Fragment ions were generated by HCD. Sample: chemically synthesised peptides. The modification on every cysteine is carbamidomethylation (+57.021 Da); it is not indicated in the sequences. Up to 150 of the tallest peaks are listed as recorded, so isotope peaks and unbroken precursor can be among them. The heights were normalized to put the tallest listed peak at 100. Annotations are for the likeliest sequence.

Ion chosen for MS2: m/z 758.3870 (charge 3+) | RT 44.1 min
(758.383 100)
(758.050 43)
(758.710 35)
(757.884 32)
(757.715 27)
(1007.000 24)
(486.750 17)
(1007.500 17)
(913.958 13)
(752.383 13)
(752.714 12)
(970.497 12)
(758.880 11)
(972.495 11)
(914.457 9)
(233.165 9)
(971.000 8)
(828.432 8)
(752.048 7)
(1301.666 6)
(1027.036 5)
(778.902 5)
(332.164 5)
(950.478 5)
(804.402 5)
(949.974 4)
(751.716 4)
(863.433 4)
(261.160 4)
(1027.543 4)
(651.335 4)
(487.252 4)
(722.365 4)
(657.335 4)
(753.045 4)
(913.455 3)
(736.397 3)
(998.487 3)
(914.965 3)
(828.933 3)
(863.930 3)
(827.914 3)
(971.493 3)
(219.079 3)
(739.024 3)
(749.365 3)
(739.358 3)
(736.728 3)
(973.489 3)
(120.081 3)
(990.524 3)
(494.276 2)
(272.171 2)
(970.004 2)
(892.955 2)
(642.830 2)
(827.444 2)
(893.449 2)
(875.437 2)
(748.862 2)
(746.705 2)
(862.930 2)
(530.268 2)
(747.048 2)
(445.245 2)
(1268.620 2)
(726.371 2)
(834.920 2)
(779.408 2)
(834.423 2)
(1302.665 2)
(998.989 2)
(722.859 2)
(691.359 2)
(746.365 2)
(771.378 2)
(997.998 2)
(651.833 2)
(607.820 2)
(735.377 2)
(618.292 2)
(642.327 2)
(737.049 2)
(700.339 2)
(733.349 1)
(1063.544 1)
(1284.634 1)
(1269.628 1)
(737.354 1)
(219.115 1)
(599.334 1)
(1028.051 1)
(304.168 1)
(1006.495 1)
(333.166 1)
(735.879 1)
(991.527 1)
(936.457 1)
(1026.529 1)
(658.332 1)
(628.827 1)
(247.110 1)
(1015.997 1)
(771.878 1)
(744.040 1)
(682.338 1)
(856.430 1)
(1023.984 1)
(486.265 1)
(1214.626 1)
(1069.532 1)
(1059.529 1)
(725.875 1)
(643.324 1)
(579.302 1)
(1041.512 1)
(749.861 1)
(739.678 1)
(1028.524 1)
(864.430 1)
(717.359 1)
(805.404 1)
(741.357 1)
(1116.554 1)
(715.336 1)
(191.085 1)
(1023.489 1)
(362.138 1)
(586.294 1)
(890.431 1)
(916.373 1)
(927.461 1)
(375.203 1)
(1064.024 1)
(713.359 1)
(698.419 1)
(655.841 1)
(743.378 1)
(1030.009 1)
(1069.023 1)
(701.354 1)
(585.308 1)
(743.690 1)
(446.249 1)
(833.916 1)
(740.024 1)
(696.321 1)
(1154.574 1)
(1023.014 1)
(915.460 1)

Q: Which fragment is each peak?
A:
494.28 → y(4)
657.34 → y(5)
804.40 → y(6)
875.44 → y(7)
972.50 → y(8)
486.75 → y(8)++
1059.53 → y(9)
530.27 → y(9)++
1116.55 → y(10)
722.37 → y(13)++
778.90 → y(14)++
828.43 → y(15)++
892.96 → y(16)++
949.97 → y(17)++
1007.00 → y(18)++
1063.54 → y(19)++
261.16 → b(2)
375.20 → b(3)
618.29 → b(5)
717.36 → b(6)
579.30 → b(10)++
1214.63 → b(11)
607.82 → b(11)++
1301.67 → b(12)
651.34 → b(12)++
735.38 → b(14)++
890.43 → b(16)++
1041.51 → y(9)-H2O
713.36 → y(13)-H2O++
998.00 → y(18)-H2O++
998.49 → y(18)-NH3++
700.34 → b(6)-NH3
1284.63 → b(12)-NH3
642.33 → b(12)-H2O++
642.83 → b(12)-NH3++
691.36 → b(13)-NH3++
726.37 → b(14)-H2O++
233.17 → a(2)
752.38 → parent-H2O+++
758.38 → parent+++
120.08 → immonium F
487.25 → y(8)++ 13C
651.83 → b(12)++ 13C
658.33 → y(5) 13C
735.88 → b(14)++ 13C
752.71 → parent-H2O+++ 13C
753.05 → parent-H2O+++ 13C2
779.41 → y(14)++ 13C
805.40 → y(6) 13C
828.93 → y(15)++ 13C
893.45 → y(16)++ 13C
950.48 → y(17)++ 13C
973.49 → y(8) 13C
998.99 → y(18)-NH3++ 13C
1007.50 → y(18)++ 13C
1302.67 → b(12) 13C

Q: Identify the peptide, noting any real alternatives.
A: {"FINNEVLRNGGSPAFYTAFR": "99%"}

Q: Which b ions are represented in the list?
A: b2, b3, b5, b6, b10, b11, b12, b14 and b16.

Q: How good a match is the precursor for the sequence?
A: The expected m/z is 758.3869, making the error +0.1 ppm.

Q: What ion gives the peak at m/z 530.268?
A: It is y(9)++ at m/z 530.268: the last 9 residues (SPAFYTAFR), charge 2+.